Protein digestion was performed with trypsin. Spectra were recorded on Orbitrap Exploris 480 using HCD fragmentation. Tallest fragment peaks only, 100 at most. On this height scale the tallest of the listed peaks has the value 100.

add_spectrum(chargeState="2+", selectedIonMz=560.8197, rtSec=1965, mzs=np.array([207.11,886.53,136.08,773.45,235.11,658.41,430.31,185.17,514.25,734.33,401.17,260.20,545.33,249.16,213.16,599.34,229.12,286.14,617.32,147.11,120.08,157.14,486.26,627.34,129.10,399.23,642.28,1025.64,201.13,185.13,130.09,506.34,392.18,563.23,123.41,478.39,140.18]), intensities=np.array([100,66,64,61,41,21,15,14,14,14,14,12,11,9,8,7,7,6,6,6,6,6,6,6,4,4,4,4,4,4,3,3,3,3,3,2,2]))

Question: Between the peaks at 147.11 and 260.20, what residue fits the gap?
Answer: Peak-to-peak difference 113.09; matches leucine or isoleucine (L/I), residue mass 113.08.

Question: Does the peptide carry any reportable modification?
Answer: Negative.

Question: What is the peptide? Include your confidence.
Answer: AYLDIDGIIK
Conf.: secure

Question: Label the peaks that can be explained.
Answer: {"y1-H2O": 129.10, "y1-NH3": 130.09, "immonium Y": 136.08, "y1": 147.11, "LD-CO internal": 201.13, "a2": 207.11, "LD internal": 229.12, "b2": 235.11, "y2": 260.20, "IDG internal": 286.14, "YLD internal": 392.18, "IDGI internal": 399.23, "DIDG internal": 401.17, "y4": 430.31, "y5": 545.33, "y6": 658.41, "y7": 773.45, "y8": 886.53}

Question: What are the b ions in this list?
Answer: b2.

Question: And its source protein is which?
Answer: Pyruvate carboxylase (C3Y92_12890, A0A4P6HN69, Solidesulfovibrio carbinolicus), residues 71 to 80.

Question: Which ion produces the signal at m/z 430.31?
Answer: The peak at m/z 430.31 belongs to y4, i.e. the last 4 residues (GIIK), charge 1+.

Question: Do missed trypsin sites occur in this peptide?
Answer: None.